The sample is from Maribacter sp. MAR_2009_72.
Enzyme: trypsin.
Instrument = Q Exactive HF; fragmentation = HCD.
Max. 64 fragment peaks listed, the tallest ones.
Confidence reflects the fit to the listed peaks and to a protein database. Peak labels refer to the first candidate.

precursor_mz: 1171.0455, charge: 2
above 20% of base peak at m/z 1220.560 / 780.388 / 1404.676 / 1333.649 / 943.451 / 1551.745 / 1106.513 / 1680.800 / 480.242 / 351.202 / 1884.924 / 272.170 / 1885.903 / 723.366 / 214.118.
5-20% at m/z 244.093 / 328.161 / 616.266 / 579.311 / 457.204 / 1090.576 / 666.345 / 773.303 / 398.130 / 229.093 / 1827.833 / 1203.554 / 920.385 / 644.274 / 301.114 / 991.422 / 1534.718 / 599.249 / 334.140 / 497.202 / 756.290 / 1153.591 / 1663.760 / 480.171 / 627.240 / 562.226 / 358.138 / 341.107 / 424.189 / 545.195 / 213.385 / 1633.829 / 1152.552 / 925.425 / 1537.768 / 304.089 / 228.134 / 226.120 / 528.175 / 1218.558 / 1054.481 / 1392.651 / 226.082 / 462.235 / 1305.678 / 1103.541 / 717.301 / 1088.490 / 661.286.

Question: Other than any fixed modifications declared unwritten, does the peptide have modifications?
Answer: The answer is no.

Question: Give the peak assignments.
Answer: {"y3+ +GFK": 351.202, "y4+ +E": 480.242, "y5+ +V": 579.311, "y6+ +S": 666.345, "y7+ +G": 723.366, "y8+ +G": 780.388, "y9+ +Y": 943.451, "y10+ +Y": 1106.513, "y11+ +N": 1220.560, "y12+ +L": 1333.649, "y13+ +A": 1404.676, "y14+ +F": 1551.745, "y15+ +E": 1680.800, "b2+ +VN": 214.118, "b3+ +N": 328.161, "b4+ +E": 457.204, "y4-H2O+": 462.235, "y14-NH3+": 1534.718, "y15-NH3+": 1663.760, "b5-NH3+": 497.202, "b7-NH3+": 773.303, "b8-NH3+": 920.385, "b9-NH3+": 991.422, "internal NE-H2O": 226.082, "internal LN": 228.134, "internal NN": 229.093, "internal NE": 244.093, "internal NEG": 301.114, "internal EGF": 334.140, "internal FEF": 424.189}

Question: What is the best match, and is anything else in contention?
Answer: VNNEGFEFALNYYGGSVEGFK, probability 0.99

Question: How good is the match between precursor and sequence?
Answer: With a calculated m/z of 1171.0422, the error comes to +2.8 ppm.

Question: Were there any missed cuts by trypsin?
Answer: No.